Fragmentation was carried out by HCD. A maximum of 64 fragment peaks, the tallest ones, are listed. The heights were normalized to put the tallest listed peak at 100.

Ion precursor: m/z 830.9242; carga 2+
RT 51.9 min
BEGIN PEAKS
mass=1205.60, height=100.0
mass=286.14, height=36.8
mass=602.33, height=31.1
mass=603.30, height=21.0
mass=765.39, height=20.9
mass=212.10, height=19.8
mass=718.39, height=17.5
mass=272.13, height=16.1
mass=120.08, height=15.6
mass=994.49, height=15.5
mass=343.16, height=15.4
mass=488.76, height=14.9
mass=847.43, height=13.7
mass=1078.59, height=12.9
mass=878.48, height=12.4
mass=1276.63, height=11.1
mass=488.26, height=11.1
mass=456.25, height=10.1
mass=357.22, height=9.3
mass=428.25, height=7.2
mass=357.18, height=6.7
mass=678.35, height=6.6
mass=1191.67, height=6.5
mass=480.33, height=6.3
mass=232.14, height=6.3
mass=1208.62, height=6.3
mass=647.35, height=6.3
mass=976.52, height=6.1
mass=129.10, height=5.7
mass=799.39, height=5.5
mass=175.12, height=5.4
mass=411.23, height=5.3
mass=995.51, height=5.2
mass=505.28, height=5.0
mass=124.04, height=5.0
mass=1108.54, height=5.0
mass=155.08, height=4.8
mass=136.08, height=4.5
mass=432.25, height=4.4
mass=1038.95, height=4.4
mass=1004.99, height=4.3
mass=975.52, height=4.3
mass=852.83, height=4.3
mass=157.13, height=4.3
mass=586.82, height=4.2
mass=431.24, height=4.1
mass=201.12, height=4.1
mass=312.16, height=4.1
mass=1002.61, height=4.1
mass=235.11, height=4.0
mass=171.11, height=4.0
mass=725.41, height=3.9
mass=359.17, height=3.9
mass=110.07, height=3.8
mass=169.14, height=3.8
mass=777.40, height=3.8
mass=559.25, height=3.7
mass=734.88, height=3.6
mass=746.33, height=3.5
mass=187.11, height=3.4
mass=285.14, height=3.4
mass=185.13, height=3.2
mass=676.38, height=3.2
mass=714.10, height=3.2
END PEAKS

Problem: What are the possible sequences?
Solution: LGDVAPNFEANTTVGR
Conf.: 0.99
Alternative assignments: n/a

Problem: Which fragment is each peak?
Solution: imm F (120.08) | b2 (171.11) | y1 (175.12) | internal-TV (201.12) | internal-PN (212.10) | y2 (232.14) | internal-GDV (272.13) | b3 (286.14) | internal-GDVA (343.16) | internal-PNF (359.17) | a5 (428.25) | y4 (432.25) | b5 (456.25) | y11^2+ (603.30) | y6 (647.35) | y7 (718.39) | y8 (847.43) | y9 (994.49) | y10 (1108.54) | y11 (1205.60) | y12 (1276.63)